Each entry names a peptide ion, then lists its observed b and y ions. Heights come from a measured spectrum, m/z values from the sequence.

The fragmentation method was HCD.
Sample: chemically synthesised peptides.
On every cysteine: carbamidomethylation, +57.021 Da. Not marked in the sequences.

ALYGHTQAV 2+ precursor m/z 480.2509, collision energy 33
m/z 118.0863 intensité 65 <y1>
m/z 185.1284 intensité 77 <b2>
m/z 189.1234 intensité 39 <y2>
m/z 317.1819 intensité 5 <y3>
m/z 386.1928 intensité 3 <b7(2+)>
m/z 388.1903 intensité 1 <y7(2+)>
m/z 418.2296 intensité 9 <y4>
m/z 444.7323 intensité 2 <y8(2+)>
m/z 542.2722 intensité 13 <b5>
m/z 555.2885 intensité 27 <y5>
m/z 612.3100 intensité 35 <y6>
m/z 643.3198 intensité 16 <b6>
m/z 771.3784 intensité 40 <b7>
m/z 775.3734 intensité 100 <y7>
m/z 842.4155 intensité 23 <b8>
m/z 888.4574 intensité 5 <y8>

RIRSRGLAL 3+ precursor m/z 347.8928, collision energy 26
m/z 132.1019 intensité 100 <y1>
m/z 203.1390 intensité 36 <y2>
m/z 213.6504 intensité 15 <b3(2+)>
m/z 335.2170 intensité 8 <b5(2+)>
m/z 363.7277 intensité 9 <b6(2+)>
m/z 386.7430 intensité 7 <y7(2+)>
m/z 420.2697 intensité 20 <b7(2+)>
m/z 443.2851 intensité 13 <y8(2+)>
m/z 455.7883 intensité 49 <b8(2+)>
m/z 513.3256 intensité 96 <b4>
m/z 529.3456 intensité 4 <y5>
m/z 616.3777 intensité 14 <y6>

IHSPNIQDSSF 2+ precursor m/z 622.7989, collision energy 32
m/z 166.0863 intensité 100 <y1>
m/z 251.1503 intensité 37 <b2>
m/z 253.1183 intensité 64 <y2>
m/z 275.1426 intensité 4 <b5(2+)>
m/z 331.6847 intensité 9 <b6(2+)>
m/z 338.1823 intensité 39 <b3>
m/z 340.1503 intensité 6 <y3>
m/z 395.7140 intensité 6 <b7(2+)>
m/z 455.1772 intensité 2 <y4>
m/z 496.7434 intensité 1 <b9(2+)>
m/z 549.2780 intensité 48 <b5>
m/z 583.2358 intensité 5 <y5>
m/z 662.3621 intensité 45 <b6>
m/z 790.4206 intensité 19 <b7>
m/z 905.4476 intensité 15 <b8>
m/z 992.4796 intensité 9 <b9>
m/z 1079.5116 intensité 4 <b10>

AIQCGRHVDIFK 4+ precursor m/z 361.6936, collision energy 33
m/z 147.1128 intensité 100 <y1>
m/z 185.1284 intensité 44 <b2>
m/z 204.1363 intensité 2 <y3(2+)>
m/z 294.1812 intensité 80 <y2>
m/z 379.7134 intensité 3 <y6(2+)>
m/z 407.2653 intensité 26 <y3>
m/z 486.2747 intensité 14 <y8(2+)>
m/z 519.2509 intensité 3 <b9(2+)>
m/z 522.2922 intensité 27 <y4>
m/z 566.2900 intensité 29 <y9(2+)>
m/z 621.3607 intensité 4 <y5>
m/z 630.3193 intensité 10 <y10(2+)>
m/z 758.4196 intensité 3 <y6>

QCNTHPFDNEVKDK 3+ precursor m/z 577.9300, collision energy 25
m/z 147.1128 intensité 19 <y1>
m/z 262.1397 intensité 14 <y2>
m/z 289.0965 intensité 5 <b2>
m/z 321.1266 intensité 3 <b5(2+)>
m/z 366.6980 intensité 9 <y6(2+)>
m/z 390.2347 intensité 8 <y3>
m/z 424.2114 intensité 3 <y7(2+)>
m/z 489.3031 intensité 9 <y4>
m/z 497.7456 intensité 5 <y8(2+)>
m/z 546.2720 intensité 100 <y9(2+)>
m/z 614.8015 intensité 13 <y10(2+)>
m/z 641.2460 intensité 17 <b5>
m/z 665.3253 intensité 17 <y11(2+)>
m/z 722.3468 intensité 43 <y12(2+)>
m/z 732.3887 intensité 4 <y6>
m/z 793.3386 intensité 4 <b13(2+)>
m/z 802.3621 intensité 26 <y13(2+)>
m/z 847.4156 intensité 9 <y7>
m/z 1091.5367 intensité 12 <y9>

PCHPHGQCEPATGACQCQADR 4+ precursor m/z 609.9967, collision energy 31
m/z 175.1190 intensité 24 <y1>
m/z 245.1244 intensité 2 <y4(2+)>
m/z 258.0907 intensité 7 <b2>
m/z 290.1459 intensité 19 <y2>
m/z 325.1398 intensité 10 <y5(2+)>
m/z 361.1830 intensité 39 <y3>
m/z 368.4764 intensité 10 <b9(3+)>
m/z 389.1690 intensité 6 <y6(2+)>
m/z 395.1496 intensité 10 <b3>
m/z 400.8273 intensité 15 <b10(3+)>
m/z 407.6743 intensité 2 <b7(2+)>
m/z 424.5063 intensité 3 <b11(3+)>
m/z 458.1889 intensité 7 <b12(3+)>
m/z 469.1844 intensité 34 <y7(2+)>
m/z 477.1960 intensité 4 <b13(3+)>
m/z 487.6896 intensité 7 <b8(2+)>
m/z 489.2416 intensité 51 <y4>
m/z 500.8751 intensité 7 <b14(3+)>
m/z 504.7029 intensité 6 <y8(2+)>
m/z 533.2137 intensité 4 <y9(2+)>
m/z 552.2109 intensité 76 <b9(2+)>
m/z 554.2186 intensité 3 <b15(3+)>
m/z 583.7375 intensité 4 <y10(2+)>
m/z 600.7373 intensité 21 <b10(2+)>
m/z 629.2613 intensité 6 <b5>
m/z 636.2559 intensité 56 <b11(2+)>
m/z 649.2615 intensité 100 <y17(3+)>
m/z 649.2722 intensité 100 <y5>
m/z 667.7824 intensité 3 <y12(2+)>
m/z 686.2827 intensité 3 <b6>
m/z 686.7797 intensité 27 <b12(2+)>
m/z 715.2904 intensité 84 <b13(2+)>
m/z 750.8090 intensité 84 <b14(2+)>
m/z 777.3308 intensité 66 <y6>
m/z 814.3413 intensité 6 <b7>
m/z 830.8243 intensité 15 <b15(2+)>
m/z 894.8536 intensité 8 <b16(2+)>
m/z 937.3615 intensité 36 <y7>
m/z 1008.3986 intensité 4 <y8>
m/z 1065.4200 intensité 9 <y9>
m/z 1103.4146 intensité 15 <b9>
m/z 1166.4678 intensité 3 <y10>

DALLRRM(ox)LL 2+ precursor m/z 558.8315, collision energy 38
m/z 132.1019 intensité 35 <y1>
m/z 187.0713 intensité 100 <b2>
m/z 245.1860 intensité 15 <y2>
m/z 300.1554 intensité 60 <b3>
m/z 363.2245 intensité 52 <b6(2+)>
m/z 409.2575 intensité 19 <y6(2+)>
m/z 493.2842 intensité 17 <b8(2+)>
m/z 501.3181 intensité 30 <y8(2+)>
m/z 569.3406 intensité 13 <b5>

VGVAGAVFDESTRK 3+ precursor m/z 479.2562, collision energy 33
m/z 147.1128 intensité 35 <y1>
m/z 157.0972 intensité 54 <b2>
m/z 256.1656 intensité 18 <b3>
m/z 327.2027 intensité 6 <b4>
m/z 368.1852 intensité 7 <y6(2+)>
m/z 441.7194 intensité 26 <y7(2+)>
m/z 455.2613 intensité 14 <b6>
m/z 491.2536 intensité 21 <y8(2+)>
m/z 526.7722 intensité 10 <y9(2+)>
m/z 555.2829 intensité 44 <y10(2+)>
m/z 590.8015 intensité 70 <y11(2+)>
m/z 620.3362 intensité 34 <y5>
m/z 640.3357 intensité 11 <y12(2+)>
m/z 668.8464 intensité 40 <y13(2+)>
m/z 735.3632 intensité 54 <y6>
m/z 882.4316 intensité 100 <y7>
m/z 981.5000 intensité 28 <y8>
m/z 1052.5371 intensité 7 <y9>
m/z 1109.5586 intensité 15 <y10>
m/z 1180.5957 intensité 10 <y11>

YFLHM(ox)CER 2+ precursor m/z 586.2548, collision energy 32
m/z 175.1190 intensité 21 <y1>
m/z 304.1616 intensité 4 <y2>
m/z 311.1390 intensité 100 <b2>
m/z 374.6469 intensité 98 <y5(2+)>
m/z 424.2231 intensité 5 <b3>
m/z 431.1889 intensité 67 <y6(2+)>
m/z 464.1922 intensité 30 <y3>
m/z 504.7231 intensité 37 <y7(2+)>
m/z 561.2820 intensité 14 <b4>
m/z 611.2276 intensité 63 <y4>
m/z 708.3174 intensité 1 <b5>
m/z 748.2865 intensité 88 <y5>
m/z 861.3705 intensité 64 <y6>
m/z 997.3906 intensité 2 <b7>
m/z 1008.4390 intensité 8 <y7>

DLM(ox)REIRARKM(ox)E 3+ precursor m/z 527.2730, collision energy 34
m/z 148.0604 intensité 14 <y1>
m/z 229.1183 intensité 4 <b2>
m/z 295.0958 intensité 2 <y2>
m/z 325.6682 intensité 1 <y5(2+)>
m/z 403.7187 intensité 1 <y6(2+)>
m/z 423.1908 intensité 2 <y3>
m/z 460.2607 intensité 100 <y7(2+)>
m/z 465.7449 intensité 3 <b7(2+)>
m/z 501.2635 intensité 7 <b8(2+)>
m/z 524.7820 intensité 3 <y8(2+)>
m/z 532.2548 intensité 2 <b4>
m/z 579.3140 intensité 2 <b9(2+)>
m/z 650.3290 intensité 2 <y5>
m/z 661.2974 intensité 21 <b5>

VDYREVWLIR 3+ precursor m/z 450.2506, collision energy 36
m/z 175.1190 intensité 45 <y1>
m/z 215.1026 intensité 5 <b2>
m/z 288.2030 intensité 16 <y2>
m/z 401.2871 intensité 30 <y3>
m/z 486.2929 intensité 6 <y7(2+)>
m/z 534.2671 intensité 4 <b4>
m/z 567.8246 intensité 100 <y8(2+)>
m/z 587.3664 intensité 31 <y4>
m/z 625.3380 intensité 43 <y9(2+)>
m/z 663.3097 intensité 17 <b5>
m/z 686.4348 intensité 11 <y5>
m/z 762.3781 intensité 5 <b6>
m/z 815.4774 intensité 17 <y6>
m/z 948.4574 intensité 1 <b7>

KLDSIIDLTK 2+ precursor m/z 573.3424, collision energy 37
m/z 147.1128 intensité 80 <y1>
m/z 242.1863 intensité 19 <b2>
m/z 248.1605 intensité 100 <y2>
m/z 357.2133 intensité 23 <b3>
m/z 361.2445 intensité 63 <y3>
m/z 444.2453 intensité 9 <b4>
m/z 476.2715 intensité 54 <y4>
m/z 557.3293 intensité 30 <b5>
m/z 589.3555 intensité 37 <y5>
m/z 670.4134 intensité 15 <b6>
m/z 702.4396 intensité 10 <y6>
m/z 785.4404 intensité 63 <b7>
m/z 789.4716 intensité 24 <y7>
m/z 898.5244 intensité 10 <b8>
m/z 904.4986 intensité 56 <y8>
m/z 999.5721 intensité 6 <b9>
m/z 1017.5826 intensité 33 <y9>

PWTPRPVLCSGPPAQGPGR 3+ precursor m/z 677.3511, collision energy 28
m/z 175.1190 intensité 7 <y1>
m/z 284.1393 intensité 34 <b2>
m/z 329.1932 intensité 4 <y3>
m/z 341.6852 intensité 3 <y7(2+)>
m/z 385.1870 intensité 13 <b3>
m/z 386.2146 intensité 9 <y4>
m/z 390.2116 intensité 55 <y8(2+)>
m/z 418.7223 intensité 3 <y9(2+)>
m/z 474.2767 intensité 3 <b8(2+)>
m/z 514.2732 intensité 5 <y5>
m/z 554.2921 intensité 9 <b9(2+)>
m/z 585.3104 intensité 5 <y6>
m/z 626.3188 intensité 10 <b11(2+)>
m/z 682.3631 intensité 43 <y7>
m/z 758.8901 intensité 7 <b14(2+)>
m/z 779.4158 intensité 25 <y8>
m/z 823.4332 intensité 65 <y16(2+)>
m/z 836.4373 intensité 18 <y9>
m/z 873.9570 intensité 100 <y17(2+)>
m/z 923.4694 intensité 11 <y10>
m/z 947.5461 intensité 8 <b8>
m/z 966.9967 intensité 48 <y18(2+)>
m/z 1083.5000 intensité 8 <y11>
m/z 1194.6088 intensité 4 <b10>
m/z 1251.6302 intensité 22 <b11>

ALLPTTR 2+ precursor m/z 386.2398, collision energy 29
m/z 175.1190 intensité 6 <y1>
m/z 185.1284 intensité 37 <b2>
m/z 237.6372 intensité 28 <y4(2+)>
m/z 276.1666 intensité 2 <y2>
m/z 294.1792 intensité 4 <y5(2+)>
m/z 298.2125 intensité 2 <b3>
m/z 377.2143 intensité 8 <y3>
m/z 474.2671 intensité 100 <y4>
m/z 587.3511 intensité 29 <y5>
m/z 700.4352 intensité 1 <y6>